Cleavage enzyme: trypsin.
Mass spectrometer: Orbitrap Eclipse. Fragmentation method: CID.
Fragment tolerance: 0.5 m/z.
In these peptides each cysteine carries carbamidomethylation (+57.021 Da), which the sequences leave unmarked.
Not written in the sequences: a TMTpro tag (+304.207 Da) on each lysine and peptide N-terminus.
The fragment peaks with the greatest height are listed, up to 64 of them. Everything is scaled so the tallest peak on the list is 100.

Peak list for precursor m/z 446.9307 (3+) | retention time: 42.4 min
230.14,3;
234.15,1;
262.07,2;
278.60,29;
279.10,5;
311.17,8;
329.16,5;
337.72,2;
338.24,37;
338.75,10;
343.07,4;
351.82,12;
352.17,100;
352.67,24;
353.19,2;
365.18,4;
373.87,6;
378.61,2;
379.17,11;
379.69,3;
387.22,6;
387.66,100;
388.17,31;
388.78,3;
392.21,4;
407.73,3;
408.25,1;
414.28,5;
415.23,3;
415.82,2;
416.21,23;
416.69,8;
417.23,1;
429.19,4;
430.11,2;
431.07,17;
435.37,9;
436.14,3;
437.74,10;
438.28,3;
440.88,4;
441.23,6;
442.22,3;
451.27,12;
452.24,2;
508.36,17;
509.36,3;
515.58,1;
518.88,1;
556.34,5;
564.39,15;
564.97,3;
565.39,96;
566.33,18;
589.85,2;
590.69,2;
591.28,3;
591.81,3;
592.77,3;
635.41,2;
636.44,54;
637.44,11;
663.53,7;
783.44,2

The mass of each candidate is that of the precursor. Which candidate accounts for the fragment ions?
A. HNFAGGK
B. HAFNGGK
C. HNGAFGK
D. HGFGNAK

A. Matched b and y ions per candidate: 12 for A, 6 for B, 9 for C and 5 for D.

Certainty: 0.99
Identified fragments:
b2^2: 278.60
b3^2: 352.17
b4^2: 387.66
y5^2: 392.21
a1: 414.28
b5^2: 416.21
y1: 451.27
y1+i: 452.24
y2: 508.36
y2+i: 509.36
b2: 556.34
y3: 565.39
y3+i: 566.33
y4: 636.44
y4+i: 637.44
y5: 783.44